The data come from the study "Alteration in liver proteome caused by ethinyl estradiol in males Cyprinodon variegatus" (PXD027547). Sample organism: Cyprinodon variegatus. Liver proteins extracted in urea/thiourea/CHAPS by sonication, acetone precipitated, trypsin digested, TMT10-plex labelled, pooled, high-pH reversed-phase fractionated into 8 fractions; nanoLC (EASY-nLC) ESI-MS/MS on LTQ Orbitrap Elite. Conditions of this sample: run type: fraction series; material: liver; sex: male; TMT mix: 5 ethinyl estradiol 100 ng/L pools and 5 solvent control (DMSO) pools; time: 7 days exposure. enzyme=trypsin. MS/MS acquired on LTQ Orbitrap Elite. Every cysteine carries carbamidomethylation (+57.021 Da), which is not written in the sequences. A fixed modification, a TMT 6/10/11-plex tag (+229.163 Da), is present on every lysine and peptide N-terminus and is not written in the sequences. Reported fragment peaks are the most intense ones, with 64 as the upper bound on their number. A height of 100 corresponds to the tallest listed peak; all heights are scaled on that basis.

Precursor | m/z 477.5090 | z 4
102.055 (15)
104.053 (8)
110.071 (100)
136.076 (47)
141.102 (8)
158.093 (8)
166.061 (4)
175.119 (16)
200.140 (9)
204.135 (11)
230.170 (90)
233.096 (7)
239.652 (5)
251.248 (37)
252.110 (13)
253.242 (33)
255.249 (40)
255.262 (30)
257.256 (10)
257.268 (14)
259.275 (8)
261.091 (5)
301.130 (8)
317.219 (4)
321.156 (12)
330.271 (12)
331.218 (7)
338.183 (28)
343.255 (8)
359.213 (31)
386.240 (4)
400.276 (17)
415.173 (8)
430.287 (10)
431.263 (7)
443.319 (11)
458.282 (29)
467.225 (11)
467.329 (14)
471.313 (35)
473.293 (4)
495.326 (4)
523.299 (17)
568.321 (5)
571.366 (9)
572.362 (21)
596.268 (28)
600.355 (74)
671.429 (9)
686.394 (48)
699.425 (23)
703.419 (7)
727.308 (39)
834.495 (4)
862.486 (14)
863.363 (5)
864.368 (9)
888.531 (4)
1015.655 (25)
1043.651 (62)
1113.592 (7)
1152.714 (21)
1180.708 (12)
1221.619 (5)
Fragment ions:
175.119,y1 +R
338.183,y2 +Y
467.225,y3 +E
596.268,y4 +E
727.308,y5 +M
864.368,y6 +H
1221.619,y7 +K
359.213,b1 +E
458.282,b2 +V
571.366,b3 +L
686.394,b4 +D
1043.651,b5 +K
1180.708,b6 +H
158.093,y1-NH3
321.156,y2-NH3
331.218,a1
430.287,a2
1015.655,a5
1152.714,a6
233.096,int. ME-CO
261.091,int. ME
467.329,int. KH-CO
473.293,int. DK
495.326,int. KH
102.055,E immonium
104.053,M immonium
110.071,H immonium
136.076,Y immonium
230.170,whole tag
Match: EVLDKHMEEYR
Probability correct: 99%
Not ruled out: none found
PTMs: only the fixed ones | Chemical formula: C78[13C]8H137N19[15N]2O25S | Calculated monoisotopic mass: 1906.0024 Da | Explained intensity: 57% | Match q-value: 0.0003 | Measured neutral mass: 1906.007 Da | Order taken from the database: none